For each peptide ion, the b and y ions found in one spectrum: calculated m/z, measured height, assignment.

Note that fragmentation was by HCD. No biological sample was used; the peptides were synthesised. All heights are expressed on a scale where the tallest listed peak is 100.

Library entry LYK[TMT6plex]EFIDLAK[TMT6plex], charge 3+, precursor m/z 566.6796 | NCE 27
1) (277.155 5) (b2)
2) (280.702 2) (y3(2+))
3) (317.710 6) (b3(2+))
4) (376.276 43) (y1)
5) (382.231 9) (b4(2+))
6) (394.758 4) (y5(2+))
7) (447.313 95) (y2)
8) (455.765 25) (b5(2+))
9) (512.307 12) (b6(2+))
10) (560.397 40) (y3)
11) (569.821 37) (b7(2+))
12) (626.363 6) (b8(2+))
13) (634.413 16) (b3)
14) (661.882 4) (b9(2+))
15) (675.424 100) (y4)
16) (711.442 15) (y8(2+))
17) (763.455 14) (b4)
18) (788.508 34) (y5)
19) (910.524 14) (b5)
20) (935.576 4) (y6)
21) (1023.608 3) (b6)
22) (1138.635 2) (b7)

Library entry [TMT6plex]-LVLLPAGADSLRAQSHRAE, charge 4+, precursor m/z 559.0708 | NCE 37
1) (343.254 12) (b1)
2) (375.199 1) (y3)
3) (442.323 46) (b2)
4) (512.258 2) (y4)
5) (522.597 17) (y15(3+))
6) (534.289 2) (y9(2+))
7) (555.407 100) (b3)
8) (577.805 30) (y10(2+))
9) (599.290 3) (y5)
10) (635.318 15) (y11(2+))
11) (668.491 49) (b4)
12) (670.837 10) (y12(2+))
13) (699.348 78) (y13(2+))
14) (727.348 3) (y6)
15) (734.866 76) (y14(2+))
16) (783.393 73) (y15(2+))
17) (798.385 4) (y7)

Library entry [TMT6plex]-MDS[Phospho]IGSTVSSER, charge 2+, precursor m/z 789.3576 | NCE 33
1) (175.119 70) (y1)
2) (304.162 6) (y2)
3) (361.211 33) (b1)
4) (391.194 10) (y3)
5) (476.238 100) (b2)
6) (478.226 19) (y4)
7) (577.294 6) (y5)
8) (643.236 3) (b3)
9) (678.342 10) (y6)
10) (765.374 13) (y7)
11) (813.342 8) (b5)
12) (822.395 40) (y8)
13) (935.479 36) (y9)
14) (1102.478 9) (y10)
15) (1217.505 2) (y11)